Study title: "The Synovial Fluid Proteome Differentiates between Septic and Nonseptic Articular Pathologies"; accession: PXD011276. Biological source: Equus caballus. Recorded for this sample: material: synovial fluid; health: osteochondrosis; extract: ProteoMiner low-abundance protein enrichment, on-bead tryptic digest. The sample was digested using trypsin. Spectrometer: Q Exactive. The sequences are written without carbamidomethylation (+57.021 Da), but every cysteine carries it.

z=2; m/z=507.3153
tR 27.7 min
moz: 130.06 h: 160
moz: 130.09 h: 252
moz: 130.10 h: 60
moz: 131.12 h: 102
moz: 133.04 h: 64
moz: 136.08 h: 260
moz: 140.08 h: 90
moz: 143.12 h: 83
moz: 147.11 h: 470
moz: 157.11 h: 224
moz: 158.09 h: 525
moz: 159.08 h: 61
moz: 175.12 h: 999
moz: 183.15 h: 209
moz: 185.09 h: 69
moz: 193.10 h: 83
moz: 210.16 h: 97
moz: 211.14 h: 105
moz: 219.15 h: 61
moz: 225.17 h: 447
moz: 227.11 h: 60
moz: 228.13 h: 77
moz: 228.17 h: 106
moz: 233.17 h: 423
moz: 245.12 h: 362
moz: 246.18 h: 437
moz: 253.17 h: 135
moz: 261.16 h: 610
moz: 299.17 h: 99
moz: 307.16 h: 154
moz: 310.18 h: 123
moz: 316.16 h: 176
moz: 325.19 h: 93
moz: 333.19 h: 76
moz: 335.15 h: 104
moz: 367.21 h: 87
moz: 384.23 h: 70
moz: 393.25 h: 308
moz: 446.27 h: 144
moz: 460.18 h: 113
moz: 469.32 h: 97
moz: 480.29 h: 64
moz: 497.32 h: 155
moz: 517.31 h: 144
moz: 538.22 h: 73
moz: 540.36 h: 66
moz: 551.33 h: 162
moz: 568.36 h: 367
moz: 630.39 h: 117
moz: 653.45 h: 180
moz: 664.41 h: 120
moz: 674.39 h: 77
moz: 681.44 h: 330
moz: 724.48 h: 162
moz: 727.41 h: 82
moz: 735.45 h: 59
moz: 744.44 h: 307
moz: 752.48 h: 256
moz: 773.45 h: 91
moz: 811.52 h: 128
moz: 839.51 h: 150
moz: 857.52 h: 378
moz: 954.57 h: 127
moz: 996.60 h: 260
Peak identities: 157.11 [y1-H2O] | 158.09 [y1-NH3] | 159.08 [int. AS] | 175.12 [y1] | 228.13 [int. GLG] | 245.12 [y2-NH3] | 253.17 [b2-NH3] | 299.17 [int. GLGA] | 316.16 [y3-NH3] | 333.19 [y3] | 446.27 [y4] | 469.32 [a5] | 480.29 [b5-NH3] | 497.32 [b5] | 517.31 [y5] | 540.36 [a6] | 551.33 [b6-NH3] | 568.36 [b6] | 653.45 [a7] | 664.41 [b7-NH3] | 681.44 [b7] | 724.48 [a8] | 727.41 [y8-NH3] | 735.45 [b8-NH3] | 744.44 [y8] | 752.48 [b8] | 811.52 [a9] | 839.51 [b9] | 857.52 [y9]
Match: RLGLGALASR [about even]; RLGLGAALSR [less likely]; RLGGLAALSR [less likely]
These differ by one swap of neighbours.
Precursor neutral mass: 1012.616 Da